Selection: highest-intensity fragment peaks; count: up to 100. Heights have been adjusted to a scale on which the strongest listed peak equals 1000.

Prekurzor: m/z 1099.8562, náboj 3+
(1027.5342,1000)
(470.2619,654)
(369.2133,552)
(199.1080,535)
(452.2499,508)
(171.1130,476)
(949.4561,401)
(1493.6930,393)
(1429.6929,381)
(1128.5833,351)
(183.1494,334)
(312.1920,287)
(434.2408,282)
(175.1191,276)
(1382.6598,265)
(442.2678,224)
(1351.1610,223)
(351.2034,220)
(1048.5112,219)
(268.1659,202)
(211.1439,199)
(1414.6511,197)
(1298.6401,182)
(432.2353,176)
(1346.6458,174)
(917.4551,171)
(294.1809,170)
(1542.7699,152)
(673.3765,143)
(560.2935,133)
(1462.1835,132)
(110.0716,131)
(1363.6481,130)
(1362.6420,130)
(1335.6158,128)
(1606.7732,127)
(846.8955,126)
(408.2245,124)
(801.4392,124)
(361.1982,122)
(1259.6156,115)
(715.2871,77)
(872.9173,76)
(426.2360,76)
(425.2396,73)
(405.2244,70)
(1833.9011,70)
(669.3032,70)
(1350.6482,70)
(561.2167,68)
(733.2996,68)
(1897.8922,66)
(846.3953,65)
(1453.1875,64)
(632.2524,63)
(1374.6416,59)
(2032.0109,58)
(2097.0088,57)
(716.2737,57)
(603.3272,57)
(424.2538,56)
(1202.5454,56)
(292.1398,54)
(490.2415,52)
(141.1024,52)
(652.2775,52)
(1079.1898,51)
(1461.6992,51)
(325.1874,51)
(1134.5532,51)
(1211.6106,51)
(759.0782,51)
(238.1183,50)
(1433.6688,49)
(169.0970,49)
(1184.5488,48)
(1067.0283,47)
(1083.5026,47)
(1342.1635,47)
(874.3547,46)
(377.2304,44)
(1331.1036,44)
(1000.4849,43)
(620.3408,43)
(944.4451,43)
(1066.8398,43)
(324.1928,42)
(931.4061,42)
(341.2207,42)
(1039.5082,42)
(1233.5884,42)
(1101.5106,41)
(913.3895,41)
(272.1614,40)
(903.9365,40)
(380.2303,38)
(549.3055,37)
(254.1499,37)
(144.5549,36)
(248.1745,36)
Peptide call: TPIGTPAM[Oxidation]NMATPTPGHIM[Oxidation]SMTPEQLQAWR
Match confidence: very low, 30%
Close rivals: TPLGTPAM[Oxidation]NMATPTPGHLM[Oxidation]SMTPEQLQAWR (very low, 30%); TPIGTPAMNM[Oxidation]ATPTPGHIM[Oxidation]SMTPEQLQAWR (very low, 30%)
Precursor neutral mass: 3296.547 Da
Fragment ions (top candidate):
y8 1027.5342
b5 470.2619
b4 369.2133
b2 199.1080
b5-H2O 452.2499
a2 171.1130
y16^2 949.4561
y12 1493.6930
y12-CH4SO 1429.6929
y9 1128.5833
internal PI-CO 183.1494
b3 312.1920
y1 175.1191
b14-H2O 1382.6598
a5 442.2678
b4-H2O 351.2034
y18^2 1048.5112
internal PIG 268.1659
internal PI 211.1439
y25^2 1414.6511
y3 432.2353
y11 1346.6458
y16-CH4SO^2 917.4551
b3-H2O 294.1809
y13-CH4SO 1542.7699
y5 673.3765
y4 560.2935
imm(H) 110.0716
y13 1606.7732
b17^2+i 846.8955
y6 801.4392
y2 361.1982
y10 1259.6156
internal PGHI 405.2244
y16-CH4SO 1833.9011
internal PAM[Oxidation]NM 561.2167
y16 1897.8922
b17^2 846.3953
internal PAM[Oxidation]NMA 632.2524
y18-CH4SO 2032.0109
internal PTPGHI 603.3272
b12 1202.5454
internal PGH 292.1398
internal PTPGH 490.2415
internal PA-CO 141.1024
y20^2 1134.5532
b27^2 1433.6688
internal PA 169.0970
b23^2 1184.5488
b11-H2O 1083.5026
b7-H2O 620.3408
a4 341.2207
y18-H2O^2 1039.5082
b11 1101.5106
internal IGT 272.1614
b6-H2O 549.3055
internal IGT-H2O 254.1499

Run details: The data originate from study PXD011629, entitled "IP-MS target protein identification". Sample conditions: material: SDS-PAGE gel band of immunoprecipitate; treatment: immunoprecipitation with monoclonal antibody; extract: antibody pull-down, in-gel digest. Digestion was done with trypsin. Fragmentation | HCD.